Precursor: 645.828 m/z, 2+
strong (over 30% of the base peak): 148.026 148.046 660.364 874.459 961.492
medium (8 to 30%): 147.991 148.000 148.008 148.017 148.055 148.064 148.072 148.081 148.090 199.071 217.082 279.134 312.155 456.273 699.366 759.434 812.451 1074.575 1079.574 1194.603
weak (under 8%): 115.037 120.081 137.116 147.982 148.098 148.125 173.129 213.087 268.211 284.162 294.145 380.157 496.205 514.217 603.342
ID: ESISDVGFGMLK(+8.01) (firm, 99%)
Chemical formula: C50[13C]6H91N11[15N]2O19S | Matched intensity: 50% | Bond coverage: 8 of 11 | Neutral mass: 1289.641 Da
Peaks accounted for:
y9	961.492
y6	660.364
y8	874.459
y7	759.434
b3-H2O	312.155
y10	1074.575
b2-H2O	199.071
b2	217.082
y4	456.273
b5-H2O	514.217
y1-H2O	137.116
y2	268.211
imm(F)	120.081
y5	603.342

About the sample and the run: The material is from Homo sapiens. Experimental condition: strain: Jurkat T cells with heavy-labelled Raji B cells; material: PD-1-OST affinity-purified complexes from cell lysate; extract: Strep-Tactin affinity purification. The protease used was trypsin. The experiment used Orbitrap Fusion Lumos as its mass spectrometer. Processing: isotope clusters collapsed and converted to charge 1; other peaks left as measured.